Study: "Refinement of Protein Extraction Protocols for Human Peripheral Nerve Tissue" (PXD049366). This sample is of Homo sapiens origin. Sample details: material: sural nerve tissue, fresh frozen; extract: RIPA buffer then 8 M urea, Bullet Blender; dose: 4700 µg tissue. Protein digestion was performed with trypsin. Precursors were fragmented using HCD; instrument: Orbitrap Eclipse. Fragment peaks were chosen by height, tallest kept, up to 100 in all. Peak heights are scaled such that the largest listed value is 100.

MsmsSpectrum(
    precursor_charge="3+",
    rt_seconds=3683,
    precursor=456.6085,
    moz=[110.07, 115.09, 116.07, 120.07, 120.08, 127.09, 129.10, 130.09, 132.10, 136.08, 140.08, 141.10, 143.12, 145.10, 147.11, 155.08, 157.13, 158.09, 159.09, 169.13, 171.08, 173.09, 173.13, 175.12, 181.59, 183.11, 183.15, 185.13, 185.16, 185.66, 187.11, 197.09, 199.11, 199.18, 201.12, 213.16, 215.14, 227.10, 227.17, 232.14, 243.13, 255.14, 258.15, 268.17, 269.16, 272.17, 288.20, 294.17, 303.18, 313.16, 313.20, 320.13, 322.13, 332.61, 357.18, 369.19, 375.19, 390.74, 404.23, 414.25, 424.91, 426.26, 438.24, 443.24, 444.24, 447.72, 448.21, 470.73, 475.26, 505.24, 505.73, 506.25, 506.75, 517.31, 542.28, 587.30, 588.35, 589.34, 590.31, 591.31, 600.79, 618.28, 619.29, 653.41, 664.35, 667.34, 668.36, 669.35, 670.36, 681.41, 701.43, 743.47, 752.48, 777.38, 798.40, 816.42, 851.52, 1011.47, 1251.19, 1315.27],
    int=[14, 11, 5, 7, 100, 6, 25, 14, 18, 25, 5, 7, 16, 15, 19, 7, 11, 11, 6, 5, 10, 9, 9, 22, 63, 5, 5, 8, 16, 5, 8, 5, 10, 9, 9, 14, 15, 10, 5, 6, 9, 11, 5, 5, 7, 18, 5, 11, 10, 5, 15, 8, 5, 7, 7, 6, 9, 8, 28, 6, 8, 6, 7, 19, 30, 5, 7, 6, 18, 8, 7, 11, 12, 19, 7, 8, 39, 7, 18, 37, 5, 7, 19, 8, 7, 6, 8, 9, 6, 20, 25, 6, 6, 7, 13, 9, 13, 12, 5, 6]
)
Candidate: RVGPISAVAITAGR - high, 99%
PTMs: none; Formula: C59H106N20O17; Monoisotopic mass: 1366.8045 Da; Precursor mass error: -0.6 ppm; Bonds covered: 8 of 13; Organism: Homo sapiens; Measured neutral mass: 1366.804 Da; Order not shown by the fragments: R1-G3, P4-A7
Fragment ions: {"120.08": "b2-NH3++", "158.09": "y1-NH3", "175.12": "y1", "232.14": "y2", "258.15": "internal SAV", "268.17": "internal GPI", "303.18": "y3", "313.20": "b3", "390.74": "b8++", "404.23": "y4", "414.25": "y9-H2O++", "426.26": "b9++", "517.31": "y5", "588.35": "y6", "653.41": "a7", "681.41": "b7", "851.52": "b9"}